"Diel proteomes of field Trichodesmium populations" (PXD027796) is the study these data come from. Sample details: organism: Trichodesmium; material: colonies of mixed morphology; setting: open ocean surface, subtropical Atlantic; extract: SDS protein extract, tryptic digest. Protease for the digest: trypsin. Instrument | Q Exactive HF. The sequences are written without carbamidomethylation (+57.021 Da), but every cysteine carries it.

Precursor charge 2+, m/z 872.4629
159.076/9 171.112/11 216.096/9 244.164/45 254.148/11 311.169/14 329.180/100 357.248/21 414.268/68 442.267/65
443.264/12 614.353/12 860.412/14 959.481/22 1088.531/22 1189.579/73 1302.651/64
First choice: TGLGIITEVMDAADLPK (99%)
Modifications: none
Chemical formula: C76H130N18O26S
Calculated monoisotopic mass: 1742.9124 Da
Mass error: -0.7 ppm
Intensity explained: 96%
Measured neutral mass: 1742.911 Da
Identified fragments: b2 (159.08) | internal-GL (171.11) | y2 (244.16) | b3-18 (254.15) | b4-18 (311.17) | b4 (329.18) | y3 (357.25) | a5 (414.27) | b5 (442.27) | y6 (614.35) | y8 (860.41) | y9 (959.48) | y10 (1088.53) | y11 (1189.58) | y12 (1302.65)